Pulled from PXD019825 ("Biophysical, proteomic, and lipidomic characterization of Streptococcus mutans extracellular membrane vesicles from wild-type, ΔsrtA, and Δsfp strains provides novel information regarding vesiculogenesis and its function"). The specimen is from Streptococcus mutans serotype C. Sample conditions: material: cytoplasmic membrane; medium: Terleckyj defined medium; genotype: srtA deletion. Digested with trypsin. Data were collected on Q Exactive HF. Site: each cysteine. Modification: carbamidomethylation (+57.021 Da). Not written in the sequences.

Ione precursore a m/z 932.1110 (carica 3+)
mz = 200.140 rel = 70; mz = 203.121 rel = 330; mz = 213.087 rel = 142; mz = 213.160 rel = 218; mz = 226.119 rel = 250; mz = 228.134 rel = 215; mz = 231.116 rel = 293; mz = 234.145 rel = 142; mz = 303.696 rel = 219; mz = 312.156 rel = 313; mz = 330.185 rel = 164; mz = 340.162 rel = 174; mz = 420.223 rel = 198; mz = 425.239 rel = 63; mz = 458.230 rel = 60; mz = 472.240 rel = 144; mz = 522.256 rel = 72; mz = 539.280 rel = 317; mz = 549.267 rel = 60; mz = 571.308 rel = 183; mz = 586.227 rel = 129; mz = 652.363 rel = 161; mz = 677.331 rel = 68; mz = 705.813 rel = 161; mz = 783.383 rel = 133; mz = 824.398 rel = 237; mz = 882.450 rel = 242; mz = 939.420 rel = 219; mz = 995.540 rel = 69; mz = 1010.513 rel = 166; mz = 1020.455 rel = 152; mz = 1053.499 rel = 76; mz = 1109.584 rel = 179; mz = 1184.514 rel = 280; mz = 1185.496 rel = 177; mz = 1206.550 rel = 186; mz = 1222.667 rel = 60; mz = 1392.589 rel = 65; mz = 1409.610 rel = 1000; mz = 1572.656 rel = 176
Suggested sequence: VLSGDVPDVINIYPQNMDFQEWSK [very likely, 90%]
Molecular formula: C126H188N30O40S
Monoisotopic mass: 2793.3320 Da
Mass error: -7.4 ppm
Matched intensity: 70%
Species: Streptococcus mutans
Peak labels: 200.140 int(IN-CO), 213.087 int(PD), 213.160 b2, 226.119 int(PQ), 228.134 int(IN), 234.145 y2, 312.156 int(DVP), 340.162 int(PQN), 420.223 y3, 425.239 int(PDVI), 472.240 b5, 539.280 int(PDVIN), 549.267 y4, 571.308 b6, 586.227 int(PQNMD), 652.363 int(PDVINI), 677.331 y5, 783.383 b8, 824.398 y6, 882.450 b9, 939.420 y7, 995.540 b10, 1109.584 b11, 1184.514 y9, 1222.667 b12, 1392.589 y11-NH3, 1409.610 y11